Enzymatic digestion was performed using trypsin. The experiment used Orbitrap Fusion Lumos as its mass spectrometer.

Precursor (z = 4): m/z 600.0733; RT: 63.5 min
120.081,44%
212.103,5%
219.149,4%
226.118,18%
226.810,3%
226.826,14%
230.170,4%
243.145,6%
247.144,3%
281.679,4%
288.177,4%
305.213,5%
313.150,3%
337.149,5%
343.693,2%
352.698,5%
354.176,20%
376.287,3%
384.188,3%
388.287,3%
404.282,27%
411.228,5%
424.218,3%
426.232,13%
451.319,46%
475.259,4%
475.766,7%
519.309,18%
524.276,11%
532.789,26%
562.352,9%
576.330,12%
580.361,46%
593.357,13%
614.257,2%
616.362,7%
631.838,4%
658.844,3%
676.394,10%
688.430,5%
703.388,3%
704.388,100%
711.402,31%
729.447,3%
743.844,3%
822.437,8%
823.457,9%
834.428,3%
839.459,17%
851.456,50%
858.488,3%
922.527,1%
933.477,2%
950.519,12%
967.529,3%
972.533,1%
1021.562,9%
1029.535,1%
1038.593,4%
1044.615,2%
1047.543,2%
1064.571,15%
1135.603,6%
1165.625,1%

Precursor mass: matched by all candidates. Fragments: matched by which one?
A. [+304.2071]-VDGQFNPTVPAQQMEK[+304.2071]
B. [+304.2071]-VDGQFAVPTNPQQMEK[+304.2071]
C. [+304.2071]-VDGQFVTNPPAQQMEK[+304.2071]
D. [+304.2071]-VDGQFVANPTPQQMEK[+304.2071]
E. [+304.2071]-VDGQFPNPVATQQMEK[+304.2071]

Answer: D
The counts of b and y ions that match are 11 for A, 13 for B, 13 for C, 16 for D and 10 for E.

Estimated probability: 99%
Peak labels: 120.081 Imm-F | 212.103 int. NP | 219.149 int. FV-CO | 226.118 int. PQ | 247.144 int. FV | 281.679 y2-H2O++ | 305.213 intact tag | 313.150 int. NPT | 354.176 int. PQQ | 376.287 a1 | 384.188 int. ANPT | 404.282 b1 | 411.228 y4-H2O++ | 424.218 int. PTPQ | 451.319 y1 | 475.259 y5-H2O++ | 519.309 b2 | 524.276 y6-NH3++ | 532.789 y6++ | 562.352 y2-H2O | 576.330 b3 | 580.361 y2 | 614.257 int. PQQME | 631.838 y8++ | 676.394 a4 | 704.388 b4 | 711.402 y3 | 822.437 y4-NH3 | 823.457 a5 | 834.428 b5-NH3 | 839.459 y4 | 851.456 b5 | 922.527 a6 | 950.519 b6 | 1021.562 b7 | 1047.543 y6-NH3 | 1064.571 y6 | 1135.603 b8 | 1165.625 y7